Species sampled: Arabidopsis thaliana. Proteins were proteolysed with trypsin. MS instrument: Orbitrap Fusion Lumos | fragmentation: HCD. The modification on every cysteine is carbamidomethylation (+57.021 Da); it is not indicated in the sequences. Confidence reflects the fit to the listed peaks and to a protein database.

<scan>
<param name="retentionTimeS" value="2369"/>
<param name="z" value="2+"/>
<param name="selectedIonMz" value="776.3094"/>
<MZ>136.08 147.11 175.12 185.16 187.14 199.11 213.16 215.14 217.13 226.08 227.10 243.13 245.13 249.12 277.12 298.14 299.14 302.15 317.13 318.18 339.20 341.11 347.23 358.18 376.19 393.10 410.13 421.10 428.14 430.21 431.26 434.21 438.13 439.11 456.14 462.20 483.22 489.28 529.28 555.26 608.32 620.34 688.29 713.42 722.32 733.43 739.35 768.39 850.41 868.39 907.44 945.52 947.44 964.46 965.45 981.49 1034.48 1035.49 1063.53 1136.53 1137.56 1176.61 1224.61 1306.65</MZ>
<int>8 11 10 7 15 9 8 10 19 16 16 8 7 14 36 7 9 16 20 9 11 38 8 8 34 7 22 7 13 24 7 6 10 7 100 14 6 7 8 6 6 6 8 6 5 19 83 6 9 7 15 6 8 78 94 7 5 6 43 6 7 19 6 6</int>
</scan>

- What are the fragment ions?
  m/z 147.11: y1 +K
m/z 555.26: y4 +NYM
m/z 739.35: y6 +PS
m/z 868.39: y7 +E
m/z 965.45: y8 +P
m/z 483.22: y8^2
m/z 226.08: b2 +(pyro)-QN
m/z 341.11: b3 +D
m/z 456.14: b4 +D
m/z 722.32: y6-17
m/z 438.13: b4-18
m/z 439.11: b4-17
m/z 428.14: a4
m/z 299.14: int. PSN
m/z 462.20: int. PSNY
m/z 688.29: int. PEPSNY
m/z 136.08: imm. Y

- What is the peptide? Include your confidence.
  (pyro)-QNDDMPEPSNYMK
Certainty: confident
Likely co-fragmented peptide: EFVIVGGGNAAGYAAR, charge 2, m/z 776.40; its peaks: y1 175.12, b2 277.12, b3 376.19, y6 608.32, y10 907.44, y11 964.46, y12 1063.53, y13 1176.61, b14 1306.65